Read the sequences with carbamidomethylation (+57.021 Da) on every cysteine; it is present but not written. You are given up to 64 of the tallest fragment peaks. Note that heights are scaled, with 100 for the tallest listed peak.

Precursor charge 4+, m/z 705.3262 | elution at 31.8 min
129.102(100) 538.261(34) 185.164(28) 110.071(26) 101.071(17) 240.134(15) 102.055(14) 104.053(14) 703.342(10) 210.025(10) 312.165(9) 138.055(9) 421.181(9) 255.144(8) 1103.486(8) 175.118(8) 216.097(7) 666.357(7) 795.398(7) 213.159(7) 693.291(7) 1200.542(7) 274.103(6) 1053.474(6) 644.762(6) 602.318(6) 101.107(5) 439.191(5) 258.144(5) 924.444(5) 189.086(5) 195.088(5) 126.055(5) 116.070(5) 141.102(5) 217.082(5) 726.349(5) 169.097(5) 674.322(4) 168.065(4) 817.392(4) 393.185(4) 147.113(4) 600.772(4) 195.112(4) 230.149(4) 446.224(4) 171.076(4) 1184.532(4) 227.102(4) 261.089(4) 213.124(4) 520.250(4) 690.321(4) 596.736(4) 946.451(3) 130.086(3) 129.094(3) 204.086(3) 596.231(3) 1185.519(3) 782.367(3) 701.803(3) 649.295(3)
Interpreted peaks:
y_2 +HV	255.144
y_3 +G	312.165
y_5 +PE	538.261
y_6 +K	666.357
y_7 +E	795.398
y_8 +E	924.444
y_9 +E	1053.474
y_10 +M	1184.532
b_2 +KT	230.149
b_4 +SE	446.224
b_6 +GV	602.318
b_9 +TNE	946.451
b_13++	674.322
y_5-H2O	520.250
b_2-NH3	213.124
a_1	101.107
internal GVT-H2O	240.134
internal GVT	258.144
internal SEG	274.103
internal PEGH	421.181
imm Q	101.071
imm E	102.055
imm M	104.053
imm H	110.071
Sequences that fit:
1. KTSEGVTNEKGTDSQAMEEEKPEGHV via the M+1 peak [strong, 85%]
2. something unlisted [very weak, 15%]
Calculated monoisotopic mass: 2816.2770 Da | Protein: Peptidyl-prolyl cis-trans isomerase FKBP5 (FKBP5, Q13451) | Order taken from the database: K1-T2, S3-E4, G5-V6, T7-E9, K10-D13, S14-A16, P22-E23, H25-V26

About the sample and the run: This sample is of Homo sapiens origin. Ion dissociation was performed by HCD.